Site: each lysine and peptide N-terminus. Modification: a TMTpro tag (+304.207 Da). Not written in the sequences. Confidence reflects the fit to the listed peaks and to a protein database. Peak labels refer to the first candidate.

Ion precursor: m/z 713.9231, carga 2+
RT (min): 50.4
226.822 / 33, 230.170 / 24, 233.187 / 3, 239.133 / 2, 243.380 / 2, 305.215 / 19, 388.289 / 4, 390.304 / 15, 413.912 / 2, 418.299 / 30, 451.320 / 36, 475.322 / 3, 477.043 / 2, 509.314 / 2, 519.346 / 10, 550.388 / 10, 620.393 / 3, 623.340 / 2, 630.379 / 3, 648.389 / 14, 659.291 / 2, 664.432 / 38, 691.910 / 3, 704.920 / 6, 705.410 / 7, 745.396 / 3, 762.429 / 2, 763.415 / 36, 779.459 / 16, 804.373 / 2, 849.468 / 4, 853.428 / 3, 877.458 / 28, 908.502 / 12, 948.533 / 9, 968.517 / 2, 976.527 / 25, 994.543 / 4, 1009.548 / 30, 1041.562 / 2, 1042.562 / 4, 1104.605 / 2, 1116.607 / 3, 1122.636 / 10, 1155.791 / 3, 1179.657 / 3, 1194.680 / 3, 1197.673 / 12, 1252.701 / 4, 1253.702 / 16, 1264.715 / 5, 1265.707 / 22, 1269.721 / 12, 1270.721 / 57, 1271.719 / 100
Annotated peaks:
* 451.320 = y1 +K
* 550.388 = y2 +V
* 664.432 = y3 +N
* 779.459 = y4 +D
* 908.502 = y5 +E
* 1009.548 = y6 +T
* 418.299 = b1 +L
* 519.346 = b2 +T
* 648.389 = b3 +E
* 763.415 = b4 +D
* 877.458 = b5 +N
* 976.527 = b6 +V
* 762.429 = y4-17
* 630.379 = b3-18
* 390.304 = a1
* 620.393 = a3
* 849.468 = a5
* 948.533 = a6
* 704.920 = parent-18^2+
* 705.410 = parent-17^2+
* 305.215 = tag ion
Assignment: LTEDNVK (very high)
Modifications: only the fixed ones
Chemical formula: C50[13C]14H109N11[15N]4O20
Theoretical neutral mass: 1425.8324 Da
Explained intensity: 50%
Bond coverage: 6 of 6
Precursor neutral mass: 1425.832 Da

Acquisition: The proteins had been digested by trypsin. Instrument of acquisition: Orbitrap Fusion Lumos.